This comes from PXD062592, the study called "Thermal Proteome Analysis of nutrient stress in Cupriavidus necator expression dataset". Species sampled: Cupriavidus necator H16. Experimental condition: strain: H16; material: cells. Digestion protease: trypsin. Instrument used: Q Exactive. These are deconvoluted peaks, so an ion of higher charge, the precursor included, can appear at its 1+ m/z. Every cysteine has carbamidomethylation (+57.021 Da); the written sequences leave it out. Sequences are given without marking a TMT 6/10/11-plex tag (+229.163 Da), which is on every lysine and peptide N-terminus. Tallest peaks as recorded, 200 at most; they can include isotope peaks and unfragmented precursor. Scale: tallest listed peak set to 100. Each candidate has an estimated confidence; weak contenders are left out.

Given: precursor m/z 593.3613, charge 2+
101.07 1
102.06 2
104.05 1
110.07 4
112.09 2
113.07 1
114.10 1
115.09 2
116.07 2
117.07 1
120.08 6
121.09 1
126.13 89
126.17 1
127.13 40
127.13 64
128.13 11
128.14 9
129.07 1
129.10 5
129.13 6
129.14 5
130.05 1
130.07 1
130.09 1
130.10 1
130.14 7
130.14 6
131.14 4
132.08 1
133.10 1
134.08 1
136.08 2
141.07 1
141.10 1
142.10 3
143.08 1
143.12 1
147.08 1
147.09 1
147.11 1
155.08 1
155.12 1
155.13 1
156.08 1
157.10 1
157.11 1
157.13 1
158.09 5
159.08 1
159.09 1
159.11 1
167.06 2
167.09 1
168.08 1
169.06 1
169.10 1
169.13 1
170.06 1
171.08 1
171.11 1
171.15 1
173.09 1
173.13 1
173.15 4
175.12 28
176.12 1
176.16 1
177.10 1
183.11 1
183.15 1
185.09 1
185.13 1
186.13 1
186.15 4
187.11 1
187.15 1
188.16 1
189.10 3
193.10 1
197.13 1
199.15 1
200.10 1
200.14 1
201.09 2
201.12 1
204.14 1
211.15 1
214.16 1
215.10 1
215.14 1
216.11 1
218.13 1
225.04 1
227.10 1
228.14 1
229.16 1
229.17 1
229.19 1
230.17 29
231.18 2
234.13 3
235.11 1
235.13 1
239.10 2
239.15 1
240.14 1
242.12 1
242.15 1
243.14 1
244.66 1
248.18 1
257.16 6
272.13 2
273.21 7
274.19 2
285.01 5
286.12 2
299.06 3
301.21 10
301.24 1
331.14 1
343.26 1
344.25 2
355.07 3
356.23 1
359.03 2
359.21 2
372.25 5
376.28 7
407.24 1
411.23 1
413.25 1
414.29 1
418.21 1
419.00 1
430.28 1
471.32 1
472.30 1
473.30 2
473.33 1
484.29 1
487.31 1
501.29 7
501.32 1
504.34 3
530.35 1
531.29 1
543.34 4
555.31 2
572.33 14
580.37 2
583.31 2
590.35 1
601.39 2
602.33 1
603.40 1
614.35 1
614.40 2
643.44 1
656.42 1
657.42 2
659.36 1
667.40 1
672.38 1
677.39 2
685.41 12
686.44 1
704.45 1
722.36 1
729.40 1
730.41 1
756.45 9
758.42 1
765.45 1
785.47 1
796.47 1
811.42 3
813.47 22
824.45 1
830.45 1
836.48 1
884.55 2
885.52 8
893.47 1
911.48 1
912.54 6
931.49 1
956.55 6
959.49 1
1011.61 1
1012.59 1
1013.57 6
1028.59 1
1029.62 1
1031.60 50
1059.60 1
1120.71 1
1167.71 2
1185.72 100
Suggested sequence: AAEALAGVVR
Confidence in the match: 99%
Close rivals: none in contention
Mods: only the fixed ones
Chemical formula: C49[13C]4H93N14[15N]O15
Monoisotopic mass: 1184.7080 Da
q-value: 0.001
From protein: CoA transferase subunit A (H16_A1331, Q0KC00)
Residues: 8-17
Taxon: Cupriavidus necator
Neutral mass: 1184.708 Da
Specificity: one end was not made by the enzyme
Fragment ions: precursor (1185.72), tag reporter (126.13), tag reporter (127.13), tag reporter (127.13), whole tag (230.17), y1 (175.12), b7 (813.47), b4 (572.33), b5 (685.41), tag reporter (128.13), b1 (301.21), tag reporter (128.14), b6 (756.45), y9 (885.52), a1 (273.21), b3 (501.29), tag reporter (130.14), y2-NH3 (257.16), tag reporter (130.14), tag reporter (129.13), b8 (912.54), y1-NH3 (158.09), tag reporter (129.14), b2 (372.25), tag reporter (131.14), Imm-R-NH3 (112.09), int(AEA) (272.13), Imm-E (102.06), a3 (473.30), whole tag iso1 (231.18), y6 (614.40), y2 (274.19), a5 (657.42), a8 (884.55), a2 (344.25), y5 (501.32), y4 (430.28), int(AGV) (228.14), y4-NH3 (413.25), b9 (1011.61), y1 iso1 (176.12), y1-H2O (157.11), int(LAG) (242.15), y5-NH3 (484.29), y3-NH3 (356.23), b5-H2O (667.40), y8-H2O (796.47), a7 (785.47)